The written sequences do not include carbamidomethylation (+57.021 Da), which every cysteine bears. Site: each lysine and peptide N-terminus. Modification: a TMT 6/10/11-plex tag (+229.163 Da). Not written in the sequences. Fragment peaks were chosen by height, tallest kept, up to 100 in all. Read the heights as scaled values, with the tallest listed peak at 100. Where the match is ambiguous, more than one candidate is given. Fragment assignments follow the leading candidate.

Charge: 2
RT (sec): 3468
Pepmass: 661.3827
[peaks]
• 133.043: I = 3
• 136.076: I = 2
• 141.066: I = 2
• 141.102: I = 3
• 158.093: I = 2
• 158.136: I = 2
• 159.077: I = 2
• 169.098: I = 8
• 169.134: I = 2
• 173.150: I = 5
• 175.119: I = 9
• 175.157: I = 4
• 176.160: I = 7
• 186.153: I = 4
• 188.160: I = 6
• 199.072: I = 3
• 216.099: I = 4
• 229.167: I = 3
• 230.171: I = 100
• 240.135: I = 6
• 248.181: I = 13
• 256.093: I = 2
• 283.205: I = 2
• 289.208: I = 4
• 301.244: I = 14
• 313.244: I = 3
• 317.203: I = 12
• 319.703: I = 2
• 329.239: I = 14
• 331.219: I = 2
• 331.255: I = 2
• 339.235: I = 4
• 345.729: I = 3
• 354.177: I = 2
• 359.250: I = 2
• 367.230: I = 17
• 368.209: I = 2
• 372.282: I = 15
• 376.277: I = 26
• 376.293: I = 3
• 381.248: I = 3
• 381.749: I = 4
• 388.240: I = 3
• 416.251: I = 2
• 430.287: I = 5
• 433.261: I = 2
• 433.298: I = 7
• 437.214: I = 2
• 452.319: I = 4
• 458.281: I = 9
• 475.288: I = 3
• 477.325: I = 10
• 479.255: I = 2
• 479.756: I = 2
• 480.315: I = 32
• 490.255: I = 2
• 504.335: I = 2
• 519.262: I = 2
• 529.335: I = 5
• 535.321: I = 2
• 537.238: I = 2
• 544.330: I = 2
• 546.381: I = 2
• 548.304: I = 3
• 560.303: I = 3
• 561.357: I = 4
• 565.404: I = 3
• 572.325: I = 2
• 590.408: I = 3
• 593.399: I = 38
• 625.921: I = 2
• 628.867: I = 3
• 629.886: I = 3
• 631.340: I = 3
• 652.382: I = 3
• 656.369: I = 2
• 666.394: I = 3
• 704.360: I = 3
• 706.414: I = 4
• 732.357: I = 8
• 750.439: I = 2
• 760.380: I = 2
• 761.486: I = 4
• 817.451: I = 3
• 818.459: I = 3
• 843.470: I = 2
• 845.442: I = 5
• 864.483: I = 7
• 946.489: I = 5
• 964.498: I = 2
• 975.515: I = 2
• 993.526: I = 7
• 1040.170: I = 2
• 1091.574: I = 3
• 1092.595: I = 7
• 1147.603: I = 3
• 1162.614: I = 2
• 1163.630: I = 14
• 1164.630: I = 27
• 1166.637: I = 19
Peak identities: 230.171: cleaved tag, 376.277: y1, 301.244: a1, 329.239: b1, 477.325: y2, 458.281: b2, 732.357: b5, 864.483: y6, 993.526: y7, 845.442: b6, 946.489: b7, 430.287: a2, 704.360: a5, 133.043: C(cam) immonium, 590.408: y3, 817.451: a6, 652.382: precursor-H2O++, 359.250: y1-NH3, 750.439: y4, 544.330: a4, 572.325: b4, 975.515: y7-H2O
Candidates:
#1 VEGGCITK: 0.99
Modifications: only the fixed ones
Elemental formula: C51[13C]8H102N12[15N]2O17S
Explained intensity: 37%
Cleavages seen: 6 of 7
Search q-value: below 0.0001
Protein: CD151 antigen (Cd151, O35566)
Neutral mass: 1320.751 Da

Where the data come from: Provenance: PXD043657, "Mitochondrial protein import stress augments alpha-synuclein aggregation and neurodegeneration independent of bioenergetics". Species of origin: Mus musculus. Proteolysis was carried out with trypsin. Instrument = Orbitrap Fusion Lumos.